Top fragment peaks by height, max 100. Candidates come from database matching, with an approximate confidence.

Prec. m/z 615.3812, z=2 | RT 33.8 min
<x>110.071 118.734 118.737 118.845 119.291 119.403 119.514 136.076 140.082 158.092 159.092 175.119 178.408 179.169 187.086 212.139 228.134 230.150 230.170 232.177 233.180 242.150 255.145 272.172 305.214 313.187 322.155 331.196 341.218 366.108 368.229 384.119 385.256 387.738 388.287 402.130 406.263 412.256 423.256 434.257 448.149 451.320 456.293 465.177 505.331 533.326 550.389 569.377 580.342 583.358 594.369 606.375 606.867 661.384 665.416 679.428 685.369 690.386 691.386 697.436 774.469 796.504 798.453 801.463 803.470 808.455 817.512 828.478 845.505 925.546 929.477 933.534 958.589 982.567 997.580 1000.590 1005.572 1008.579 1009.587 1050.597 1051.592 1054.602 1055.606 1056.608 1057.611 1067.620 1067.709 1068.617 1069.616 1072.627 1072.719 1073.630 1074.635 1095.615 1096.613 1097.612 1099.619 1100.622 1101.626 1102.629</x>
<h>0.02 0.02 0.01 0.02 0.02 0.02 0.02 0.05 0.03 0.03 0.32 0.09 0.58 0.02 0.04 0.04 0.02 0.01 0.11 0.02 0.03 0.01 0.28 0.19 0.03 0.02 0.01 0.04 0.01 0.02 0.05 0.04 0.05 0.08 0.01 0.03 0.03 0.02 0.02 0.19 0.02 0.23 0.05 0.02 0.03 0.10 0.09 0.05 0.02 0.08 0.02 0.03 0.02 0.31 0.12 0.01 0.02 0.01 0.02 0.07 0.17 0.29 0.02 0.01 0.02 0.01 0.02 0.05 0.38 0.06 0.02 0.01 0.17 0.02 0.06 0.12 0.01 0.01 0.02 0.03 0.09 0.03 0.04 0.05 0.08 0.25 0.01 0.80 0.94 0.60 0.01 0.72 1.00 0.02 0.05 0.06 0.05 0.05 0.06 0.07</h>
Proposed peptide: (+304.21)-EVQLALPR
Confidence: very high
Modifications: a TMTpro tag on the N-terminus | Calculated monoisotopic mass: 1228.7464 Da | Explained intensity: 26% | Bond coverage: 7 of 7 | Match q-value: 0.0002 | Protein match: Single Ig IL-1-related receptor (SIGIRR, Q6IA17) | Protein positions: 302-309 | Organism: Homo sapiens | Stretches of unproven order: none
Assignments:
175.119	y1
272.172	y2
385.256	y3
456.293	y4
569.377	y5
697.436	y6
796.504	y7
434.257	b1
533.326	b2
661.384	b3
774.469	b4
845.505	b5
958.589	b6
158.092	y1-NH3
255.145	y2-NH3
368.229	y3-NH3
828.478	b5-NH3
406.263	a1
505.331	a2
817.512	a5
606.375	p-H2O++
606.867	p-NH3++
313.187	internal QLA
341.218	internal VQL
412.256	internal VQLA
305.214	cleaved tag

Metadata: Taxonomy: Homo sapiens. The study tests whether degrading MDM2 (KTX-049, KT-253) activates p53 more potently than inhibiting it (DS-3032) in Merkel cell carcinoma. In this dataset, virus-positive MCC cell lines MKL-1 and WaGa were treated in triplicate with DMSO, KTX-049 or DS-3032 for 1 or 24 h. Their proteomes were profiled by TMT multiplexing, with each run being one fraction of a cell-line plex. Digested with trypsin. Spectra were recorded on Orbitrap Fusion Lumos using HCD fragmentation.